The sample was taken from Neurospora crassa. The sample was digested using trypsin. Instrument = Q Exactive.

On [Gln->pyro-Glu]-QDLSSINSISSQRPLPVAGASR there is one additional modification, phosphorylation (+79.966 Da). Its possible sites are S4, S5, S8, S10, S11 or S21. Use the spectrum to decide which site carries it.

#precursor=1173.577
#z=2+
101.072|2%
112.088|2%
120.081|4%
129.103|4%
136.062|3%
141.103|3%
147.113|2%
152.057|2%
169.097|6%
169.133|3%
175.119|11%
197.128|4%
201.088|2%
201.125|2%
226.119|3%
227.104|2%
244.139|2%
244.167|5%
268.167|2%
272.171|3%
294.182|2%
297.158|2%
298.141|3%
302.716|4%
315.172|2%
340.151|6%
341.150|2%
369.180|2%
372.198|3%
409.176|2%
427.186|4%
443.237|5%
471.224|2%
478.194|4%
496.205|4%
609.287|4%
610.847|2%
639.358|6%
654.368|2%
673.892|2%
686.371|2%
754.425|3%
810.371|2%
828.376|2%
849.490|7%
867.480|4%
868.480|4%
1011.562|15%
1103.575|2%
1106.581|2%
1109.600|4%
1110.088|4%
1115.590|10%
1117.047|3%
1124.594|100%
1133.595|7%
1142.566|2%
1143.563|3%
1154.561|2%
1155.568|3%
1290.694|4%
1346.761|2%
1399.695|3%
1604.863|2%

S21 bears the modification, and the peptide is [Gln->pyro-Glu]-QDLSSINSISSQRPLPVAGAS[Phospho]R. On the basis of y10 at 1103.575 and b13 at 1399.695, the site that fits is S21, not S11. The ion evidence from y10 at 1103.575 and b13 at 1399.695 matches a modified S21 and not a modification on S10. Take b8 at 828.376, y10 at 1103.575 and b13 at 1399.695: this evidence fits S21 and not S8.

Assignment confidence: high
Assigned peaks: 101.072 (imm. Q) | 112.088 (imm. R-NH3) | 169.133 (int. PV-CO) | 175.119 (y1) | 197.128 (int. PV) | 201.125 (int. LS) | 244.139 (y2-H3PO4) | 268.167 (int. PVA) | 340.151 (b3) | 372.198 (y4-H3PO4) | 409.176 (b4-H2O) | 427.186 (b4) | 443.237 (y5-H3PO4) | 496.205 (b5-H2O) | 609.287 (b6-H2O) | 610.847 (y12-H3PO4++) | 639.358 (y7-H3PO4) | 654.368 (y13-H3PO4++) | 754.425 (y15-H3PO4++) | 810.371 (b8-H2O) | 828.376 (b8) | 849.490 (y9-H3PO4) | 1011.562 (y20-H3PO4++) | 1103.575 (y10) | 1124.594 (p-H3PO4++) | 1399.695 (b13)